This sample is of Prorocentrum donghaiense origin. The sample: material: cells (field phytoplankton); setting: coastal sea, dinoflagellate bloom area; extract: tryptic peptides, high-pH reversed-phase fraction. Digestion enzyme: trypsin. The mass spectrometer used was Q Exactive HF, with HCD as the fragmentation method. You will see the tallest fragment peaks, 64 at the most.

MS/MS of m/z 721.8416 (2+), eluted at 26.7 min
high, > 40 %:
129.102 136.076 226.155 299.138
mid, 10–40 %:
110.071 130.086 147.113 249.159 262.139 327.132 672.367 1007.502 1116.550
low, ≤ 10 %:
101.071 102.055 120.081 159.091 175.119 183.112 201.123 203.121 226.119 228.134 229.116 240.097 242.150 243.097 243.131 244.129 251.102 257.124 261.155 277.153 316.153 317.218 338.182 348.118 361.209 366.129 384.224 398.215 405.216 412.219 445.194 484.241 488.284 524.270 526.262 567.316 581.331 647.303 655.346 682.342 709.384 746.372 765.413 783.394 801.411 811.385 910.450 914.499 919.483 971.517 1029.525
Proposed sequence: YYSDLEPSNINK (firm, 99%)
Elemental formula: C64H95N15O23
Precursor mass error: -2.7 ppm
Intensity explained: 62%
Bonds covered: 8 of 11
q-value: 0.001
Protein match: Dynamin-type G domain-containing protein (PCOR1329_LOCUS71379, A0ABN9X1G9)
Position in protein: 191-202
Ion assignments:
136.08: immonium Y
299.14: a(2)
129.10: y(1)-H2O
672.37: y(6)
147.11: y(1)
1116.55: y(10)
327.13: b(2)
130.09: y(1)-NH3
261.16: y(2)
412.22: int. PSNI
801.41: y(7)
655.35: y(6)-NH3
244.13: y(2)-NH3
366.13: int. YSD
228.13: int. NI
914.50: y(8)
783.39: y(7)-H2O
1029.53: y(9)
316.15: int. SDL
251.10: int. YS
201.12: int. DL-CO
229.12: int. DL
445.19: int. SDLE
488.28: y(4)
526.26: int. PSNIN
102.06: immonium E
348.12: int. YSD-H2O